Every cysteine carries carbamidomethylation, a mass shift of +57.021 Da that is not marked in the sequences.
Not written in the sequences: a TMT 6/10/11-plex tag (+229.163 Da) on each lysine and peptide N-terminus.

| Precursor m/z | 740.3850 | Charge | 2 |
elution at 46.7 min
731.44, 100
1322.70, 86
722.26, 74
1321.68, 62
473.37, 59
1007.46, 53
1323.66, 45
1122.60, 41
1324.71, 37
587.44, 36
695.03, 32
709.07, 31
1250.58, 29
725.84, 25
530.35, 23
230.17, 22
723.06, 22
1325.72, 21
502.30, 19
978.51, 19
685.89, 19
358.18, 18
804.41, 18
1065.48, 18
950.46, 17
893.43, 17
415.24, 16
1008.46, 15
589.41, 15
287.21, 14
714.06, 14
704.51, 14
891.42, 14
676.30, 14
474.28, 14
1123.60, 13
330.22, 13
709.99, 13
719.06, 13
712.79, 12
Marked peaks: b1+ 287.21, a2+ 330.22, b2+ 358.18, b3+ 415.24, y2+ 473.37, b4+ 502.30, y3+ 530.35, y4+ 587.44, b5+ 589.41, b6+ 676.30, precursor-H2O++ 731.44, y6+ 804.41, y7+ 891.42, b8+ 893.43, b9+ 950.46, y8+ 978.51, b10+ 1007.46, b10+ M+1 1008.46, y9+ 1065.48, y10+ 1122.60, y10+ M+1 1123.60
Top candidate: GAGSSSGCGGPK
Assignment confidence: almost certain
Share of listed intensity explained: 49% | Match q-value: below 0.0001 | Organism: Homo sapiens | Precursor neutral mass: 1478.755 Da

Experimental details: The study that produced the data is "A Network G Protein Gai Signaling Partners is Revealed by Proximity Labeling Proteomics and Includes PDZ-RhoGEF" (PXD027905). Sample from Homo sapiens. Peptides were generated by digestion with trypsin. MS/MS on Orbitrap Fusion, fragmentation by CID. Fragment tolerance: 0.5 m/z.